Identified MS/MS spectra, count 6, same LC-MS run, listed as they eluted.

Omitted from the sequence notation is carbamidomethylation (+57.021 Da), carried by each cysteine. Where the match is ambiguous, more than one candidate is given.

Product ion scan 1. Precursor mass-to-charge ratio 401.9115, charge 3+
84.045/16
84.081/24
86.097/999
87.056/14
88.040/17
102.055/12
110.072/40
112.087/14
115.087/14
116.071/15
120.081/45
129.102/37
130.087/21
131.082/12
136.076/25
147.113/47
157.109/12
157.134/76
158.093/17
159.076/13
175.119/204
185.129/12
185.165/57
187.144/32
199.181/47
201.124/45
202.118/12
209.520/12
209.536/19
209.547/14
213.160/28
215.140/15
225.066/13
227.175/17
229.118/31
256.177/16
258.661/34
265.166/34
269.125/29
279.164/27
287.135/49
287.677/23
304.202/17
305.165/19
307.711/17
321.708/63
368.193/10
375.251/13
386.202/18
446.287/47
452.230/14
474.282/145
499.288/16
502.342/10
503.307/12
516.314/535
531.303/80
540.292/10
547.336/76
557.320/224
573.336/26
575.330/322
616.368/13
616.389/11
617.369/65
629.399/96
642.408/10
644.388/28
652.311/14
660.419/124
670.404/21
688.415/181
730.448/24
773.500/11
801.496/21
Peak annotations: 84.045 [immonium E-18]; 86.097 [immonium L/I]; 102.055 [immonium E]; 112.087 [immonium R-17]; 120.081 [b2-17^2+]; 157.109 [y1-18]; 158.093 [y1-17]; 175.119 [y1]; 185.165 [internal LV-28]; 187.144 [internal TI-28]; 199.181 [internal IL-28]; 201.124 [internal VE-28]; 202.118 [y3^2+]; 213.160 [internal LV]; 215.140 [internal TI]; 227.175 [internal IL]; 229.118 [internal VE]; 256.177 [b2]; 258.661 [y4^2+]; 279.164 [b5-18^2+]; 287.135 [y2-17]; 375.251 [a3]; 386.202 [y3-17]; 446.287 [a4]; 474.282 [b4]; 499.288 [y4-17]; 516.314 [y4]; 547.336 [a5]; 557.320 [b5-18]; 575.330 [b5]; 629.399 [y5]; 660.419 [a6]; 670.404 [b6-18]; 688.415 [b6]; 730.448 [y6]; 773.500 [a7]; 801.496 [b7]
Proposed sequence: RVFATILVER, probability 99%
Source protein: GTPase Era (era, Q0K8N4) | Order not shown by the fragments: R1-V2, F3-A4, V8-E9

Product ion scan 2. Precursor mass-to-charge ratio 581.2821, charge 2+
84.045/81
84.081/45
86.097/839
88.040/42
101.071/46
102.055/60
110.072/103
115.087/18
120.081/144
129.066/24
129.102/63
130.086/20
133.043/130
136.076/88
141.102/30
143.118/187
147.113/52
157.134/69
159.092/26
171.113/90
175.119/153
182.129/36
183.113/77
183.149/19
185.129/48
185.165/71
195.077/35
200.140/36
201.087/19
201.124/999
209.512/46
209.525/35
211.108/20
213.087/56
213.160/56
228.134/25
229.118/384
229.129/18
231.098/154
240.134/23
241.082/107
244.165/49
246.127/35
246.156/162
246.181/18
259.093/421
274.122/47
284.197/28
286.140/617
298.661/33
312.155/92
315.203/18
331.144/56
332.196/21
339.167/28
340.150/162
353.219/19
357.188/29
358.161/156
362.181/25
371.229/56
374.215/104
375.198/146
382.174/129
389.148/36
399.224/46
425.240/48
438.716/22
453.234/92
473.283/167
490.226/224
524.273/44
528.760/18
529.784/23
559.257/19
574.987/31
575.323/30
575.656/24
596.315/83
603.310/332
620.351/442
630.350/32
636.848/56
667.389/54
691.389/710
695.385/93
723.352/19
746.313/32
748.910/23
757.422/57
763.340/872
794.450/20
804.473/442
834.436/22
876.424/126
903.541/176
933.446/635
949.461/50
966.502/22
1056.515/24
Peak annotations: 84.045 [immonium E-18]; 86.097 [immonium L/I]; 88.040 [a1]; 102.055 [immonium E]; 133.043 [immonium C(cam)]; 143.118 [internal LG-28]; 171.113 [internal LG]; 175.119 [y1]; 201.087 [internal EA]; 201.124 [a2]; 211.108 [b2-18]; 229.118 [b2]; 229.129 [y2-17]; 246.127 [internal LC-28]; 246.156 [y2]; 274.122 [internal LC]; 284.197 [internal LGL]; 286.140 [b3]; 331.144 [internal GLC]; 340.150 [internal LDE-18]; 357.188 [y3-18]; 358.161 [internal LDE]; 371.229 [a4]; 375.198 [y3]; 382.174 [y6^2+]; 389.148 [internal CLD]; 399.224 [b4]; 438.716 [y7^2+]; 490.226 [y4]; 559.257 [b5]; 603.310 [y5]; 746.313 [y6-17]; 763.340 [y6]; 876.424 [y7]; 933.446 [y8]
Proposed sequence: DLGLCLDEAR, probability 99%
Source protein: 3-Hydroxyisobutyrate dehydrogenase (H16_B1657, Q0K0N2) | Order not shown by the fragments: D1-L2

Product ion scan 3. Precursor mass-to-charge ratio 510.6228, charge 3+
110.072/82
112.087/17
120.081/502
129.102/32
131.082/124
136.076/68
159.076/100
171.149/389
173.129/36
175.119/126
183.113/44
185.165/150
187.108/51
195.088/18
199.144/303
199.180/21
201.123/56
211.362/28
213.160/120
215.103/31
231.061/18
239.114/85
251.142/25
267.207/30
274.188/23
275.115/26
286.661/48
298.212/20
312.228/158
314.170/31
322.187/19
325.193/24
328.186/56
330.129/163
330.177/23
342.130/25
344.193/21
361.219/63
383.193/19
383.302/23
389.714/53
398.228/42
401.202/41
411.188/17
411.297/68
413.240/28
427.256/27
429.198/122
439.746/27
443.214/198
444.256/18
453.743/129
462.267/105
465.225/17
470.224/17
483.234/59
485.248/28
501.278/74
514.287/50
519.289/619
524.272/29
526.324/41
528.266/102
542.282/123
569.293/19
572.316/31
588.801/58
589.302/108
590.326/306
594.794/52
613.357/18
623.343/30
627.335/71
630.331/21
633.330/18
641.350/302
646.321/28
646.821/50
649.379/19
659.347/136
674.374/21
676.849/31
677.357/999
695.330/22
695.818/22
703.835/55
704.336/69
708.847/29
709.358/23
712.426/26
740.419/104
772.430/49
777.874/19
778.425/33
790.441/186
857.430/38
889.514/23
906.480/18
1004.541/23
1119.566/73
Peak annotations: 112.087 [immonium R-17]; 131.082 [internal SA-28]; 159.076 [internal SA]; 171.149 [a2]; 173.129 [internal IS-28]; 175.119 [y1]; 183.113 [internal IS-18]; 185.165 [internal VI-28]; 187.108 [internal SV]; 199.144 [b2]; 201.123 [internal IS]; 213.160 [internal VI]; 215.103 [internal VD]; 231.061 [internal DD]; 251.142 [y5-18^2+]; 274.188 [y2]; 286.661 [y6-18^2+]; 312.228 [b3]; 328.186 [internal IVD]; 330.129 [internal VDD]; 330.177 [y7-18^2+]; 344.193 [y3-17]; 361.219 [y3]; 383.302 [a4]; 411.297 [b4]; 427.256 [internal VIVD]; 429.198 [internal VDDV]; 443.214 [internal IVDD]; 444.256 [y4-18]; 462.267 [y4]; 501.278 [y5-18]; 519.289 [y5]; 526.324 [b5]; 572.316 [y6-18]; 590.326 [y6]; 613.357 [a6]; 623.343 [b6-18]; 641.350 [b6]; 659.347 [y7-18]; 677.357 [y7]; 712.426 [a7]; 740.419 [b7]; 772.430 [y8-18]; 790.441 [y8]; 889.514 [y9]; 1004.541 [y10]; 1119.566 [y11]
Proposed sequence: VVIVDDVISAGTSVR, probability 99%
Source protein: Orotate phosphoribosyltransferase (pyrE, Q0KF45) | Order not shown by the fragments: none

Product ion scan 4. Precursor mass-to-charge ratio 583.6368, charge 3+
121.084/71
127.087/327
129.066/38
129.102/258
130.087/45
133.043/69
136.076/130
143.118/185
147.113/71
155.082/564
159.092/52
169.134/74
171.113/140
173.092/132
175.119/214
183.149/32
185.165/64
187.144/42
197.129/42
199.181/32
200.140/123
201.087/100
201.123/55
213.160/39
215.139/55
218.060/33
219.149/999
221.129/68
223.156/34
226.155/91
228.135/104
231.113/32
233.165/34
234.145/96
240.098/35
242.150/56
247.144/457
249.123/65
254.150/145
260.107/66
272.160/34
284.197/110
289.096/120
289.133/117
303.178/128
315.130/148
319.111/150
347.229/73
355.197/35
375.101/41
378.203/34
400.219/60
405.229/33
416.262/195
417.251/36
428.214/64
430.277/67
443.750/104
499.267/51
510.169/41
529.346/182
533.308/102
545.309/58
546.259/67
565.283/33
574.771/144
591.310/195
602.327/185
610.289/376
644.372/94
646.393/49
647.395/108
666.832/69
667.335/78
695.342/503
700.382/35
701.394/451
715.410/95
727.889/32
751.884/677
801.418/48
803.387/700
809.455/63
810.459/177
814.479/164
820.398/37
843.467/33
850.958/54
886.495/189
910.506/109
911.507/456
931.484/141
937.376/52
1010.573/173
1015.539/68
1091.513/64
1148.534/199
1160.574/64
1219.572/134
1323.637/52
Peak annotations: 133.043 [immonium C(cam)]; 159.092 [immonium W]; 175.119 [y1]; 219.149 [a2]; 242.150 [internal GIA]; 247.144 [b2]; 284.197 [internal LGI]; 289.096 [internal AGC]; 289.133 [y2-17]; 405.229 [y3]; 417.251 [b4]; 546.259 [y8^2+]; 574.771 [y9^2+]; 591.310 [y4]; 610.289 [y10^2+]; 666.832 [y11^2+]; 667.335 [y11^2+ isotope]; 695.342 [y12^2+]; 751.884 [y13^2+]; 801.418 [y14^2+]; 803.387 [y6]; 931.484 [y7]; 1091.513 [y8]; 1148.534 [y9]; 1219.572 [y10]
Proposed sequence: FVLGIAGCKPDWVMR, probability 99%
Source protein: GMP synthase [glutamine-hydrolyzing] (guaA, Q0KA43) | Order not shown by the fragments: P10-D11, V13-M14

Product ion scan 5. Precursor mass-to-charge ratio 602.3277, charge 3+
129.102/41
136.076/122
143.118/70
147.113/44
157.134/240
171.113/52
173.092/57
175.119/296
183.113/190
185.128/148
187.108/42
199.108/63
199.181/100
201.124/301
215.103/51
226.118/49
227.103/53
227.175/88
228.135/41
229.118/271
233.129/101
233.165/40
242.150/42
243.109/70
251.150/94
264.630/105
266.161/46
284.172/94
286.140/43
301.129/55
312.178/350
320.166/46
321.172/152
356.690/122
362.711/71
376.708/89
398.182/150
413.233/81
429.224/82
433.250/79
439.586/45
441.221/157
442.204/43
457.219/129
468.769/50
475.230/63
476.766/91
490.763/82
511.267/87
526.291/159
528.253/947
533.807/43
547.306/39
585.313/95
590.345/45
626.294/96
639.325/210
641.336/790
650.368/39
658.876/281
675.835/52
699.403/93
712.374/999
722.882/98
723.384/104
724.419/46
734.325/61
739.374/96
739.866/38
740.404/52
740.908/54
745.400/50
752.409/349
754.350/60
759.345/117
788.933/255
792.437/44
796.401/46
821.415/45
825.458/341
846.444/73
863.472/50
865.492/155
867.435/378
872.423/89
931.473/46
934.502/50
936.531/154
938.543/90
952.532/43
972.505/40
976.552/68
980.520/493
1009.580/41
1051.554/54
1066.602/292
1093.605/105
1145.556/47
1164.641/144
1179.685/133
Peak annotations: 136.076 [immonium Y]; 143.118 [internal LG-28]; 157.134 [internal AL-28]; 171.113 [internal LG]; 175.119 [y1]; 185.128 [internal AL]; 199.181 [internal LL-28]; 201.124 [a2]; 227.175 [internal LL]; 229.118 [b2]; 242.150 [internal LGA]; 251.150 [internal HL]; 264.630 [y4^2+]; 301.129 [internal YH]; 312.178 [y2]; 321.172 [y5^2+]; 356.690 [y6^2+]; 398.182 [internal PYH]; 413.233 [y7^2+]; 441.221 [y3]; 490.763 [b9^2+]; 511.267 [internal PYHL]; 526.291 [y14^3+]; 528.253 [y4]; 533.807 [y10^2+]; 547.306 [b10^2+]; 590.345 [y11^2+]; 626.294 [b5]; 639.325 [internal PYHLGA]; 641.336 [y5]; 650.368 [y12-17^2+]; 658.876 [y12^2+]; 712.374 [y6]; 739.374 [b6]; 740.404 [y13^2+]; 740.908 [y13^2+ isotope]; 788.933 [y14^2+]; 796.401 [b7]; 825.458 [y7]; 846.444 [y15^2+]; 867.435 [b8]; 938.543 [y8]; 952.532 [a9]; 980.520 [b9]; 1009.580 [y9]; 1066.602 [y10]; 1093.605 [b10]; 1164.641 [b11]; 1179.685 [y11]
Proposed sequence: LDPYHLGALLALSEHR, probability 99%
Source protein: Glucose-6-phosphate isomerase (pgi, A0A367PP89) | Order not shown by the fragments: none

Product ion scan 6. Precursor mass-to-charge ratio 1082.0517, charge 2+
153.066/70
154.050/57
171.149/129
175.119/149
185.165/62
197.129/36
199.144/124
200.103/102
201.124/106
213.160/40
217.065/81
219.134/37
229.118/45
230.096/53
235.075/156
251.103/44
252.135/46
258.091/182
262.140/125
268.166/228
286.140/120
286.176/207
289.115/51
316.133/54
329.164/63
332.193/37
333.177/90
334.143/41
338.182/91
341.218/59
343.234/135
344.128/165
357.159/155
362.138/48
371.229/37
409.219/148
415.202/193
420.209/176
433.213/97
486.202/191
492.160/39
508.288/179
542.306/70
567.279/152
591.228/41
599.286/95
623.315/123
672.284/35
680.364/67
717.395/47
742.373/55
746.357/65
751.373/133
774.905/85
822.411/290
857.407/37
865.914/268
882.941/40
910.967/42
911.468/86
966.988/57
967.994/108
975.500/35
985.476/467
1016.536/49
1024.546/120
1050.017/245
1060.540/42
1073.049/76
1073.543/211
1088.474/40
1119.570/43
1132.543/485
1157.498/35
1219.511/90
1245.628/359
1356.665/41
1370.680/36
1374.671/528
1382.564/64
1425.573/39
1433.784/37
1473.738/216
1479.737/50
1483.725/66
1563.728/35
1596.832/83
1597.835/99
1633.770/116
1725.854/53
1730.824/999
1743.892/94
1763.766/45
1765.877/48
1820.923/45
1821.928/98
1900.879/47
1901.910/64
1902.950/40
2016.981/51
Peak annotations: 201.124 [a2]; 229.118 [b2]; 262.140 [y2]; 286.140 [b3]; 333.177 [y3]; 420.209 [y4]; 567.279 [y5]; 680.364 [y6]; 717.395 [y12^2+]; 742.373 [b13^2+]; 774.905 [y13^2+]; 882.941 [y15^2+]; 967.994 [y17^2+]; 1024.546 [y18^2+]; 1073.049 [prec-18^2+]; 1073.543 [prec-17^2+]; 1433.784 [y12]; 1483.725 [b13]; 1596.832 [b14]; 1597.835 [b14 isotope]; 1743.892 [b15]; 2016.981 [b18]
Proposed sequence: DIGLTDDQIRENLLFSADK, probability 99%
Source protein: Cytochrome c1 (qcrC, Q0K6A7) | Order not shown by the fragments: T5-D6, Q8-L13

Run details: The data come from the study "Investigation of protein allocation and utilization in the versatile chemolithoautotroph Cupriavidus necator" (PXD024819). Sampled organism(s): Cupriavidus necator H16. Recorded for this sample: strain: H16 (DSM 428); genome: GCA_000009285.2; material: whole cells; setting: chemostat steady state; medium: minimal medium, ammonium limitation (fructose carbon source); dilution rate: 0.20 per hour. Digest: trypsin. Peptides were fragmented with HCD and the spectra were recorded on Q Exactive HF.